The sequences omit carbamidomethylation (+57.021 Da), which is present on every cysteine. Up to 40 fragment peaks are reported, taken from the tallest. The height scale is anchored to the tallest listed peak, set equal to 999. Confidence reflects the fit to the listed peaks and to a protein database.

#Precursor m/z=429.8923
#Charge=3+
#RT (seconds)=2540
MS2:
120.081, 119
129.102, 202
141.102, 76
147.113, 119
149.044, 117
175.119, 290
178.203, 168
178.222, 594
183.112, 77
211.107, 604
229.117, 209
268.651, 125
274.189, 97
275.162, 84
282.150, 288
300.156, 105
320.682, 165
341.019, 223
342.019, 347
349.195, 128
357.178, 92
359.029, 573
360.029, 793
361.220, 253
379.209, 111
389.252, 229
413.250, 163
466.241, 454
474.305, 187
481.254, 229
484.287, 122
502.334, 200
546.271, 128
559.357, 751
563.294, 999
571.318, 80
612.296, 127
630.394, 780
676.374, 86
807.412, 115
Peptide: TK(+114.04)HMLPSGFR
Match confidence: firm, 99%
Modified residues: a diglycine remnant of ubiquitin on K2
Chemical formula: C56H90N18O15S
Precursor error: -0.2 ppm
Share of listed intensity explained: 28%
Backbone bonds with an ion: 6 of 9
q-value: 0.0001
Protein: Large ribosomal subunit protein eL32 (RPL32, P62910)
Ion assignments: 175.119 y1 +R | 379.209 y3 +GF | 466.241 y4 +S | 563.294 y5 +P | 282.150 y5^2 | 676.374 y6 +L | 807.412 y7 +M | 481.254 b3 +TK(+114.04)H | 612.296 b4 +M | 546.271 y5-NH3 | 120.081 Imm-F

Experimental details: The biological material was derived from Homo sapiens. Conditions of this sample: strain: HEK293T; material: cells; genotype: mysterin RING finger mutant (H4014N) overexpression; extract: K-ε-GG ubiquitin remnant peptide enrichment. The digest was prepared with trypsin. Spectra were acquired by HCD fragmentation; the instrument was Orbitrap Fusion Lumos.